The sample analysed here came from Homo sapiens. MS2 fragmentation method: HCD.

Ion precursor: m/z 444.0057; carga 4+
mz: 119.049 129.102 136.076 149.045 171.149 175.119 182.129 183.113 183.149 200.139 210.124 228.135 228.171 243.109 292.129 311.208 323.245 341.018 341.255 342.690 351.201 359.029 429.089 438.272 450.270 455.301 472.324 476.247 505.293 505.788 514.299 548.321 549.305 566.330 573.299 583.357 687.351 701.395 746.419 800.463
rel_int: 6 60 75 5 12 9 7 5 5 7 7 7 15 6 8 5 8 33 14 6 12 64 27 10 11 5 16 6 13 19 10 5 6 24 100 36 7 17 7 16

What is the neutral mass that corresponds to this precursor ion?
It is 1771.994 Da, since (m/z − 1.00728) × 4 gives that value.

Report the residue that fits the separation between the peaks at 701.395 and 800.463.
The peaks are 99.068 apart, matching valine (V) with residue mass 99.068.

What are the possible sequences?
KVINQYQVVKPTAER, 99%

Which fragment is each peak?
Y immonium	136.076
y1	175.119
int. IN-CO	200.139
int. IN	228.135
b2	228.171
int. NQ	243.109
int. QY	292.129
b3-H2O	323.245
b3	341.255
y6-NH3^2	342.690
y6^2	351.201
b4-NH3	438.272
y8^2	450.270
b4	455.301
y4	476.247
y9-H2O^2	505.293
y9-NH3^2	505.788
y9^2	514.299
b5-NH3	566.330
y5	573.299
b5	583.357
y6	701.395
b6	746.419
y7	800.463

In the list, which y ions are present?
y1, y4, y5, y6, y7, y8 and y9.

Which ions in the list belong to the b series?
b2, b3, b4, b5 and b6.

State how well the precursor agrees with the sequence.
The deviation from the calculated m/z of 444.0059 is -0.4 ppm.